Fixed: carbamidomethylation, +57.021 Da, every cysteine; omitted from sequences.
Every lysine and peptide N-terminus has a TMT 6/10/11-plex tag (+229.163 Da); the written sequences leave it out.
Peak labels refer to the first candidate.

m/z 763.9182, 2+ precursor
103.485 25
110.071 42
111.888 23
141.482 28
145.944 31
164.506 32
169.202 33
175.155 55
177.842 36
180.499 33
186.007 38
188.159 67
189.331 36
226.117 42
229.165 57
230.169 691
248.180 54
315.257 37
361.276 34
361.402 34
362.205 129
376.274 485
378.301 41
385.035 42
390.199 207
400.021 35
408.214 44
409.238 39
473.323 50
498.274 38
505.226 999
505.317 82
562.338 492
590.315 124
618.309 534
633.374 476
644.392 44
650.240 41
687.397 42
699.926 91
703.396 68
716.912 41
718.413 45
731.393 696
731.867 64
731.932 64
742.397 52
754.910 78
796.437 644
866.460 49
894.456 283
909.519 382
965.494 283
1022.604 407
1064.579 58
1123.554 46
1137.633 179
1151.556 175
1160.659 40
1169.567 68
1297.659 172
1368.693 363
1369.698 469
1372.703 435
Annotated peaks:
376.274	y1
505.317	y2
562.338	y3
633.374	y4
796.437	y5
909.519	y6
1022.604	y7
1137.633	y8
390.199	b1
505.226	b2
618.309	b3
731.393	b4
894.456	b5
965.494	b6
1151.556	b8
362.205	a1
590.315	a3
703.396	a4
866.460	a5
1123.554	a8
754.910	precursor-H2O++
230.169	cleaved tag
Proposed sequence: CDIIYAGEK (high)
Mods: only the fixed ones; Chemical formula: C62[13C]8H113N13[15N]2O20S; Calculated mass: 1525.8216 Da; Explained intensity: 71%; Cleavages seen: 8 of 8; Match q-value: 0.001; Protein: Enoyl-CoA hydratase, mitochondrial (A0ABI7X9J1); Position in protein: 373-381; Taxon: Felis catus; Residues whose order the peaks leave open: none

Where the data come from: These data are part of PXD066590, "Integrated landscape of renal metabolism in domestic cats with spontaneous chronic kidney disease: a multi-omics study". Origin (species): Felis catus. Protease: trypsin. Mass spectrometer: Orbitrap Fusion Lumos.